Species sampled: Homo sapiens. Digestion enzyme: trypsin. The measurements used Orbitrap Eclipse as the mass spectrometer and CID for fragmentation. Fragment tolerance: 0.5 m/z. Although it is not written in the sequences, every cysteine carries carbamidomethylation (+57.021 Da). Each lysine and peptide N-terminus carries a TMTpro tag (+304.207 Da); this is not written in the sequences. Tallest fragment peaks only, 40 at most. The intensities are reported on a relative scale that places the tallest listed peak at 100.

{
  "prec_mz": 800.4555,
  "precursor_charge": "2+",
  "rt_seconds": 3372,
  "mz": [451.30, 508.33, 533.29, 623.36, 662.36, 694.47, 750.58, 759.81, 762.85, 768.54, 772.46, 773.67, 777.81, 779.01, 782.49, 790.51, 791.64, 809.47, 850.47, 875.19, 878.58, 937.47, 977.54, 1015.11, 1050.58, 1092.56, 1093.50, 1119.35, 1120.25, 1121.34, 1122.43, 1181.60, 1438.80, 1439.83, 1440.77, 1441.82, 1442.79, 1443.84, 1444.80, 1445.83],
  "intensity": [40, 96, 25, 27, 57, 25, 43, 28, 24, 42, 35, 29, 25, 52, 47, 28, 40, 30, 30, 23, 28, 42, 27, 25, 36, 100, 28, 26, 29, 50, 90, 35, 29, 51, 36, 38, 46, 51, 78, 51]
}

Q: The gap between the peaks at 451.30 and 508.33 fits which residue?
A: Spacing 57.03 -> glycine (G), residue mass 57.02.

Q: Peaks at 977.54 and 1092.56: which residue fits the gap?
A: The separation is 115.02, consistent with aspartate (D) at residue mass 115.03.

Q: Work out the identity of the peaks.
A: y1 at 451.30 | y2 at 508.33 | b2-NH3 at 533.29 | y3 at 623.36 | prec-H2O^2+ at 791.64 | y5 at 850.47 | b6 at 977.54 | y7 at 1050.58 | b7 at 1092.56 | b7 isotope at 1093.50 | y8 at 1181.60

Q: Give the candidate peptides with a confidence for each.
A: NMSLNIDGK
Estimated probability: 99%

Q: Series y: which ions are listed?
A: y1, y2, y3, y5, y7 and y8.

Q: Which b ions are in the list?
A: b6 and b7.